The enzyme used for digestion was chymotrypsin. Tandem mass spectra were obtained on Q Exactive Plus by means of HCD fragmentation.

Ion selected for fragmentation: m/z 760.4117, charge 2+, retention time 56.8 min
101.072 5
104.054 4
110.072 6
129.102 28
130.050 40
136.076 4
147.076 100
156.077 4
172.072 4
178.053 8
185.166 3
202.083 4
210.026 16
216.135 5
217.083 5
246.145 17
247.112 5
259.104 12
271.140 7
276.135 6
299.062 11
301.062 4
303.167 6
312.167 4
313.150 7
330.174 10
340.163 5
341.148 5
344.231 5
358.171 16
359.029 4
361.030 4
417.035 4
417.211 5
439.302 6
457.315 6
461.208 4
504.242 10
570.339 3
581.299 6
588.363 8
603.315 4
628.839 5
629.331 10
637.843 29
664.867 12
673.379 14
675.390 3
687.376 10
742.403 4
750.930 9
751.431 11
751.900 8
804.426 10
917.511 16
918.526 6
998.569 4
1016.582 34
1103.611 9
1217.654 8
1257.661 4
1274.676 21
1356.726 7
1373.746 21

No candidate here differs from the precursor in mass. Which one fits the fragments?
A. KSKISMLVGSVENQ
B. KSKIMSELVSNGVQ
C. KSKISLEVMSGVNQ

KSKIMSELVSNGVQ (B).

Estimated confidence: 99%
Assigned peaks:
101.072 → imm. Q
104.054 → imm. M
130.050 → y1-NH3
147.076 → y1
172.072 → NG internal
202.083 → SN internal
216.135 → b2
217.083 → SE internal
246.145 → y2
259.104 → SNG internal
271.140 → NGV internal
303.167 → y3
344.231 → b3
358.171 → VSNG internal
417.211 → y4
439.302 → b4-H2O
457.315 → b4
461.208 → IMSE internal
504.242 → y5
570.339 → b5-H2O
588.363 → b5
603.315 → y6
628.839 → b12-H2O(2+)
629.331 → b12-NH3(2+)
637.843 → b12(2+)
675.390 → b6
687.376 → b13(2+)
751.900 → p-NH3(2+)
804.426 → b7
917.511 → b8
998.569 → b9-H2O
1016.582 → b9
1103.611 → b10
1217.654 → b11
1257.661 → b12-NH3
1274.676 → b12
1356.726 → b13-NH3
1373.746 → b13